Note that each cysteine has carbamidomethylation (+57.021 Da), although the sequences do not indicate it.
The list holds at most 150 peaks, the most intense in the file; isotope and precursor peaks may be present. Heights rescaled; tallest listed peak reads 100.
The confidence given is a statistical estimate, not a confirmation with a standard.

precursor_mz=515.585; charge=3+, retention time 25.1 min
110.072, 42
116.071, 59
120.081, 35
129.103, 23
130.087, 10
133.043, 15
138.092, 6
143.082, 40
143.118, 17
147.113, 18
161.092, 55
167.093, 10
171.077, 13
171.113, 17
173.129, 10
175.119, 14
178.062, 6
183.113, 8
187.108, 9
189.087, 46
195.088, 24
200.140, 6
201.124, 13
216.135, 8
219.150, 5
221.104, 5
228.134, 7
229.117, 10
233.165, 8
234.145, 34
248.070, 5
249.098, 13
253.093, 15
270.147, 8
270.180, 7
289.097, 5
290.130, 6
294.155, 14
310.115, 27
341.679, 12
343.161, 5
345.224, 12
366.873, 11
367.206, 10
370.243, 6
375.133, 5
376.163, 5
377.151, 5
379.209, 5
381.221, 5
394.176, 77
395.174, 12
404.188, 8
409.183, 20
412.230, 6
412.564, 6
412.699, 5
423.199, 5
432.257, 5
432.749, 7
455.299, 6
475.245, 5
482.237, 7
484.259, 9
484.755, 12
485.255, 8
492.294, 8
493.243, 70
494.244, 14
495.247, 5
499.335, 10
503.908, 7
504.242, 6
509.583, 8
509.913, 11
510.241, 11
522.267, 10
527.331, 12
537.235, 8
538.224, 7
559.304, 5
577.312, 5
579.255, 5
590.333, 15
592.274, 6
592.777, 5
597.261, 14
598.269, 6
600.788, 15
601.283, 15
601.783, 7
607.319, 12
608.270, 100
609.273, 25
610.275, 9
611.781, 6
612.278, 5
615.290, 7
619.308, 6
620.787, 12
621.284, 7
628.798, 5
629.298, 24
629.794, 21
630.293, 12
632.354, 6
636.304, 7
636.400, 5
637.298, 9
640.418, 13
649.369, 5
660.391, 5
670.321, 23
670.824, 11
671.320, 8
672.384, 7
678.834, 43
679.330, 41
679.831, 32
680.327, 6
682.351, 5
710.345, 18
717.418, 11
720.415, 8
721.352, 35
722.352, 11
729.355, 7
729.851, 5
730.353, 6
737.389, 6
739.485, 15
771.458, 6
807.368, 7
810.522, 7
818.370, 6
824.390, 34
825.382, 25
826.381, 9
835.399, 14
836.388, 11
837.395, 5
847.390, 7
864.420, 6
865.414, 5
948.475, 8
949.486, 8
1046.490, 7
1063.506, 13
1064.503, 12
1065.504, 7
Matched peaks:
imm(H): 110.07
y1-18: 129.10
y1-17: 130.09
imm(C(cam)): 133.04
y1: 147.11
a2: 161.09
internal GH-28: 167.09
b2-18: 171.08
internal TV-28: 173.13
internal TV-18: 183.11
b2: 189.09
internal GH: 195.09
internal LN-28: 200.14
internal TV: 201.12
y2-18: 216.14
internal LN: 228.13
internal DL: 229.12
y2: 234.15
internal CS: 248.07
internal HD: 253.09
b3-18: 270.15
b6-18^2: 290.13
internal VGH: 294.16
internal GHD: 310.12
internal DLN: 343.16
internal DVC: 375.13
y3-18: 376.16
y3-17: 377.15
y3: 394.18
b8-17^2: 404.19
internal VGHD: 409.18
b8^2: 412.70
internal GHDL: 423.20
b5: 482.24
y4: 493.24
y4 M+1: 494.24
y4 M+2: 495.25
parent-18^3: 509.58
parent-17^3: 509.91
b6-18: 579.26
y10-17^2: 592.27
y10-17^2 M+1: 592.78
b6: 597.26
b6 M+1: 598.27
y10^2: 600.79
y5: 608.27
y5 M+1: 609.27
y5 M+2: 610.28
y11-17^2: 620.79
y11-17^2 M+1: 621.28
y11^2: 629.30
y11^2 M+1: 629.79
y11^2 M+2: 630.29
y12-17^2: 670.32
y12-17^2 M+1: 670.82
y12-17^2 M+2: 671.32
y12^2: 678.83
y12^2 M+1: 679.33
y12^2 M+2: 679.83
y12^2 M+3: 680.33
a7: 682.35
b7: 710.35
y6: 721.35
y6 M+1: 722.35
y13^2: 729.36
y13^2 M+1: 729.85
y13^2 M+2: 730.35
b8-17: 807.37
y7-17: 818.37
b8: 824.39
y7: 835.40
y8: 948.48
y8 M+1: 949.49
y9-17: 1046.49
y9: 1063.51
y9 M+1: 1064.50
y9 M+2: 1065.50
Candidate: STVGHDLNLDVCSK
Confidence: 99%
Molecular formula: C63H105N19O24S | Monoisotopic mass: 1543.7301 Da | Observed mass: 1543.733 Da

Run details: The proteins underwent trypsin digestion. How were the ions fragmented? By HCD.